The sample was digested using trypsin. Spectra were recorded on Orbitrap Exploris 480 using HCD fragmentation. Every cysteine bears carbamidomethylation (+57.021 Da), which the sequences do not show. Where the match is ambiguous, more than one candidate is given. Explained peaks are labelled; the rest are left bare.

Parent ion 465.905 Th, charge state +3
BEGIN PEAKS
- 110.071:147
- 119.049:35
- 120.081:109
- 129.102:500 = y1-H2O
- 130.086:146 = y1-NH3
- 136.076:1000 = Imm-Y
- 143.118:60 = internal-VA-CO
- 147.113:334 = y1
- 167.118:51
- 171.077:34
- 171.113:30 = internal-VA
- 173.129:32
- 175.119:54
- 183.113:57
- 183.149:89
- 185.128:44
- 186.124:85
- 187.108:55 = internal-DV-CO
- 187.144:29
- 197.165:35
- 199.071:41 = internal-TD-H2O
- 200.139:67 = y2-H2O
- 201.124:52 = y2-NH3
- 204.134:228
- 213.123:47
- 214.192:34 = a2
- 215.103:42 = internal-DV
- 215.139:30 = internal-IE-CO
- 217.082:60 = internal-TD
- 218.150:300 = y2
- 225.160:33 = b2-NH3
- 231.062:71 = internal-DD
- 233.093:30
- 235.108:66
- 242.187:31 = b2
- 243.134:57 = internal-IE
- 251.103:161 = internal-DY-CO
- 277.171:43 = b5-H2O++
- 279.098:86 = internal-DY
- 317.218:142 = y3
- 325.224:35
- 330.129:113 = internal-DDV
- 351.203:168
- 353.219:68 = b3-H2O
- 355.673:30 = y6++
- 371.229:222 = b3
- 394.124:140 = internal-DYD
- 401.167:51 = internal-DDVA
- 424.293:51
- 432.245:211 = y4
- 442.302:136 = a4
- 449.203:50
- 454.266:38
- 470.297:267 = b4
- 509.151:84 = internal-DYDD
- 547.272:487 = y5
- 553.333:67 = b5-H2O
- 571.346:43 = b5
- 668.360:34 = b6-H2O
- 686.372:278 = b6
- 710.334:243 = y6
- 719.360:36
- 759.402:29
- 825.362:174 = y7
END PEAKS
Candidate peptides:
* KIEVTDYDDVAK (99%)
Elemental formula: C61H98N14O23 | Theoretical neutral mass: 1394.6929 Da | Bonds covered: 10 of 11 | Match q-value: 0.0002 | Neutral mass: 1394.693 Da | Peptide ends: one end was not made by the enzyme | Residues whose order the peaks leave open: K1-I2